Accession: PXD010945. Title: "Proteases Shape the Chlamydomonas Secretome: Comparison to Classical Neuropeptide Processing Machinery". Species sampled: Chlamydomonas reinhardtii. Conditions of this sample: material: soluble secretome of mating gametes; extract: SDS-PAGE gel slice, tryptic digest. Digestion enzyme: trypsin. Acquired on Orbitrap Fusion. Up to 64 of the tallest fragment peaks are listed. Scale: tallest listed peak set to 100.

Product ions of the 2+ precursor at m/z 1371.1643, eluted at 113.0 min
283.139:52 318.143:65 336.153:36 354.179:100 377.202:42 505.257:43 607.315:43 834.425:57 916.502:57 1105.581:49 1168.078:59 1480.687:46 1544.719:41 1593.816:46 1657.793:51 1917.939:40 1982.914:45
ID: AYTAPGQAGPVALEM[Oxidation]YSALTDIQTEK
Probability correct: 90%
Not ruled out: -
Mods: oxidation on M15
Theoretical neutral mass: 2740.3266 Da
Mass error: -4.6 ppm
Intensity explained: 68%
Bond coverage: 8 of 25
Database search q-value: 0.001
Taxon: Chlamydomonas reinhardtii
Observed mass: 2740.314 Da
Labelled peaks:
283.139 52 int. PGQ
318.143 65 b3-H2O
336.153 36 b3
354.179 100 int. APGQ
377.202 42 y3
505.257 43 y4
607.315 43 unknown
834.425 57 y7
916.502 57 unknown
1105.581 49 y10
1168.078 59 y22++
1480.687 46 unknown
1544.719 41 y13
1593.816 46 unknown
1657.793 51 y14
1917.939 40 unknown
1982.914 45 unknown